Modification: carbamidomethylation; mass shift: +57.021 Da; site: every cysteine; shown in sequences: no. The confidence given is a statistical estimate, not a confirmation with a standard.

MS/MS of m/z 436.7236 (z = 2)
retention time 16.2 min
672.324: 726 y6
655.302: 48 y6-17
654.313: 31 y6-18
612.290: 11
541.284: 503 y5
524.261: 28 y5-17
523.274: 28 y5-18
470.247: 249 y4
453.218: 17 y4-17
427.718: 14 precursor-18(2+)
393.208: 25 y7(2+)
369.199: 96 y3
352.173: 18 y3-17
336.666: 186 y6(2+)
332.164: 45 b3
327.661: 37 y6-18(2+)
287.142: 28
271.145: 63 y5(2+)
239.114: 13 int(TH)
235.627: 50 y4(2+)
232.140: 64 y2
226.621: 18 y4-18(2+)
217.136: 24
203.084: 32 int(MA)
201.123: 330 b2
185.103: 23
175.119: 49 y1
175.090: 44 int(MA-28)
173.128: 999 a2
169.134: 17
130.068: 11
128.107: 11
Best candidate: SLMATHGR 99%
Mass error: -0.9 ppm
Explained intensity: 97%
Cleavages seen: 7 of 7
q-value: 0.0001
Source protein: trypsin (cfi, A0A8C4H1E1)
Observed mass: 871.433 Da

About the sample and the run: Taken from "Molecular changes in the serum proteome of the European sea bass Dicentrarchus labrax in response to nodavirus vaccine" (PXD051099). Sampled organism(s): Dicentrarchus labrax. Recorded for this sample: material: blood serum. Protease for the digest: trypsin. Recorded on Orbitrap Exploris 480.